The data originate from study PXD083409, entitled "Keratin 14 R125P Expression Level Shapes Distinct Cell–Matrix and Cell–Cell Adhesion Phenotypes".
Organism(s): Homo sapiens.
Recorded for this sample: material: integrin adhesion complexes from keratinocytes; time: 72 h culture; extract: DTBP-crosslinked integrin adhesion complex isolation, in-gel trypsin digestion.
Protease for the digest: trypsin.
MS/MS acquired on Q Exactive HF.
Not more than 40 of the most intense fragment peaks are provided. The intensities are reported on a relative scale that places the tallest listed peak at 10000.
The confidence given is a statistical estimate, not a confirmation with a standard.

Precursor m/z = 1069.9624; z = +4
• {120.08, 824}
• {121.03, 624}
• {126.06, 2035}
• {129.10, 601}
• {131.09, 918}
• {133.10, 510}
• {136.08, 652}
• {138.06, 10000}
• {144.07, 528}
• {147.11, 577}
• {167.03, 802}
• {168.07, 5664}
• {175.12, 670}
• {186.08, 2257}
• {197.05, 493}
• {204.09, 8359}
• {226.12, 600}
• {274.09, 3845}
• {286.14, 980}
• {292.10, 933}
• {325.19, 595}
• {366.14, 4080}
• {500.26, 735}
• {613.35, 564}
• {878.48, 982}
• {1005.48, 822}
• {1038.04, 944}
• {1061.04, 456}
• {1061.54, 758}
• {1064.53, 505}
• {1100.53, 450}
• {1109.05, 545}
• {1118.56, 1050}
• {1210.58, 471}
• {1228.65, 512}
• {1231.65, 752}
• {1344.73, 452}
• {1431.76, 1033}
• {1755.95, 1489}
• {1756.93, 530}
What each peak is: nothing assigned
First choice: unidentified
Observed mass: 4275.820 Da